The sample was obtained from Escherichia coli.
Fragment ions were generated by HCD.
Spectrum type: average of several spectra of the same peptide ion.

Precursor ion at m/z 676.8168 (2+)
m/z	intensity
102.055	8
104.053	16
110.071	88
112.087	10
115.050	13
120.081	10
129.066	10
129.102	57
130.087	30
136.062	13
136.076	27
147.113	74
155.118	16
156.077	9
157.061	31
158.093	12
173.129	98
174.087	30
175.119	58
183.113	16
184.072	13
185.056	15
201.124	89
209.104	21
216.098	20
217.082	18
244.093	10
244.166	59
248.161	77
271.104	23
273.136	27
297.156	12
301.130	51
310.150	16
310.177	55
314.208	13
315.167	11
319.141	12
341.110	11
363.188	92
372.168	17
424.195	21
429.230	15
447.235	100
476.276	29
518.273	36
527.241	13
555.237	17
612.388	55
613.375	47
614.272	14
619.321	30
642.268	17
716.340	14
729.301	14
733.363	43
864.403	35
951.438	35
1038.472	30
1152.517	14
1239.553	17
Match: LSNSSMNTAHYK
Confidence: 0.99
Mods: none; Molecular formula: C56H89N17O20S; Backbone bonds with an ion: 11 of 11; Protein: Periplasmic oligopeptide-binding protein OppA (oppA, P23843); Taxon: Escherichia coli; Residues whose order the peaks leave open: none
Labelled peaks: 104.053 (immonium M), 110.071 (immonium H), 129.102 (y1-18), 130.087 (y1-17), 136.076 (immonium Y), 147.113 (y1), 173.129 (a2), 183.113 (b2-18), 201.124 (b2), 209.104 (internal AH), 216.098 (internal NT), 273.136 (internal HY-28), 297.156 (b3-18), 301.130 (internal HY), 310.150 (internal TAH), 310.177 (y2), 315.167 (b3), 372.168 (internal AHY), 424.195 (y7-17(2+)), 429.230 (y3-18), 447.235 (y3), 518.273 (y4), 619.321 (y5), 716.340 (y6-17), 733.363 (y6), 864.403 (y7), 951.438 (y8), 1038.472 (y9), 1152.517 (y10), 1239.553 (y11)